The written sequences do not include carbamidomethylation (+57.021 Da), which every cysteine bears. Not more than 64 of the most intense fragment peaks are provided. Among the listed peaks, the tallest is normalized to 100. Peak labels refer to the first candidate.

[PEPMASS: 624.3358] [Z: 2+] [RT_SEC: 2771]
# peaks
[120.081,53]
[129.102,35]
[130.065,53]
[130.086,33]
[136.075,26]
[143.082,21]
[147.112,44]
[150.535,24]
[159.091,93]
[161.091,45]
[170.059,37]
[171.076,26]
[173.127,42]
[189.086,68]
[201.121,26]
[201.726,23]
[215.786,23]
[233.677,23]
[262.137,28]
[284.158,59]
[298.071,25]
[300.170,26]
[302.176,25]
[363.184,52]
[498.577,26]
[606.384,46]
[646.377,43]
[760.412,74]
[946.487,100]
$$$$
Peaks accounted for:
946.487: y(8)
159.091: immonium W
760.412: y(7)
189.086: b(2)
284.158: b(3)-18
363.184: y(3)
161.091: a(2)
147.112: y(1)
646.377: y(6)
173.127: internal SI-28
129.102: y(1)-18
130.086: y(1)-17
262.137: y(2)
300.170: internal IW
201.121: internal SI
171.076: b(2)-18
302.176: b(3)
Plausible peptides:
1. TSIWNALVTDK [0.99]
PTMs: none
Molecular formula: C56H90N14O18
Calculated mass: 1246.6558 Da
Bond coverage: 7 of 10
Organism: Homo sapiens
Neutral mass: 1246.657 Da
Specificity: one end was not made by the enzyme
Stretches of unproven order: T1-S2, A6-V8

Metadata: Sampled organism(s): Homo sapiens. The sample: strain: 293FT; material: cells; genotype: Flag-TMEM216 expression; treatment: Flag pull-down, bait TMEM216; extract: anti-Flag affinity eluate, SDS-PAGE gel band. Digestion: trypsin. Acquired on Q Exactive with HCD.